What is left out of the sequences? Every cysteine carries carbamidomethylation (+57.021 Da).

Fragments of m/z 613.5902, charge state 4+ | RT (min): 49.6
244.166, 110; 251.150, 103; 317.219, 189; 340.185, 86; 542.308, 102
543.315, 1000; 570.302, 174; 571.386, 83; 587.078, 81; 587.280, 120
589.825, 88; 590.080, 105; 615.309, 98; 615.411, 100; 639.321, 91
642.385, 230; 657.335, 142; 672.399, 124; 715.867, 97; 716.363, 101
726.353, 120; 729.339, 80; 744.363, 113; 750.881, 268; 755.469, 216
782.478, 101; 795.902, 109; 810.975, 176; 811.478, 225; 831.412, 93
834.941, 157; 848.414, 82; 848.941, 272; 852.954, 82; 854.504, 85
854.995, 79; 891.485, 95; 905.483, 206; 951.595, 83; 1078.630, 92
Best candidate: SRPGTASSSGGSIARGAPVIVPELGK 90%
Modified residues: none
Formula: C104H179N33O35
Mass error: +3.1 ppm
Bond coverage: 9 of 25
Protein match: Nuclear receptor corepressor 2 (NCOR2, Q9Y618)
Protein positions: 1510-1535
Organism: Homo sapiens
Neutral mass: 2450.332 Da
Order not shown by the fragments: S1-A6, G10-A17, P18-V19, P22-E23, L24-K26
What each peak is:
  543.315 y_5
  848.941 b_19++
  750.881 b_17++
  642.385 y_6
  811.478 y_17++ 13C
  755.469 y_7
  905.483 b_20++
  317.219 y_3
  810.975 y_17++
  570.302 b_6
  657.335 b_7
  726.353 b_8-H2O
  744.363 b_8
  542.308 a_6
  639.321 b_7-H2O
  340.185 int PEL
  854.504 y_18++
  951.595 y_9

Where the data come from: Species: Homo sapiens. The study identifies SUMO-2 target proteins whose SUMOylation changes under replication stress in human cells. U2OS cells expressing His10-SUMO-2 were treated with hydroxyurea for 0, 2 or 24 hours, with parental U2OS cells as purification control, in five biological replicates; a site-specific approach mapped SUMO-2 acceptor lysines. Recorded for this sample: strain: U2OS; treatment: hydroxyurea; time: 24 h; extract: His10-SUMO-2 conjugate purification (denaturing). Proteolytic enzyme: trypsin. Fragmentation was done with HCD.